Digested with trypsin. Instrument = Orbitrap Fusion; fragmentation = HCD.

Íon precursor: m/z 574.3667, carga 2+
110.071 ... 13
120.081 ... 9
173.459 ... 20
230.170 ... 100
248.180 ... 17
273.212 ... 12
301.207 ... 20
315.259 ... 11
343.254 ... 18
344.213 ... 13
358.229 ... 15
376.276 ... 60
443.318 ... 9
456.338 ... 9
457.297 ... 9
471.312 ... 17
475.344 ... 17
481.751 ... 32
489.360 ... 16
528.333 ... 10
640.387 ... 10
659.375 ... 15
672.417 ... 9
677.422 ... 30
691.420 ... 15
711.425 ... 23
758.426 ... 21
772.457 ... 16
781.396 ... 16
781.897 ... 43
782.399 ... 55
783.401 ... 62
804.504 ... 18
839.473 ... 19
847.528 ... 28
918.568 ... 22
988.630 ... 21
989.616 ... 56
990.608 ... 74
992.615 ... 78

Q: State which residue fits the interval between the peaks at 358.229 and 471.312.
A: Observed 113.083, residue mass 113.084, matched to leucine or isoleucine (L/I).

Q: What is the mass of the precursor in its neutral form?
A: First m/z − 1.00728, then × 2: 1146.719 Da.

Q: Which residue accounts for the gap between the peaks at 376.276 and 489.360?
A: Difference 113.084, in line with leucine or isoleucine (L/I) (residue mass 113.084).

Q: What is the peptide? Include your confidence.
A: (tmt)-AGLGMLK(tmt)
Certainty: 99%

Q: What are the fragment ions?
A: 230.170 [whole tag], 273.212 [a1], 301.207 [b1], 358.229 [b2], 376.276 [y1], 443.318 [a3], 471.312 [b3], 489.360 [y2], 528.333 [b4], 659.375 [b5], 677.422 [y4], 772.457 [b6], 847.528 [y6]

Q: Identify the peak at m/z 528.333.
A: At m/z 528.333: b4, corresponding to the first 4 residues (AGLG), charge 1+.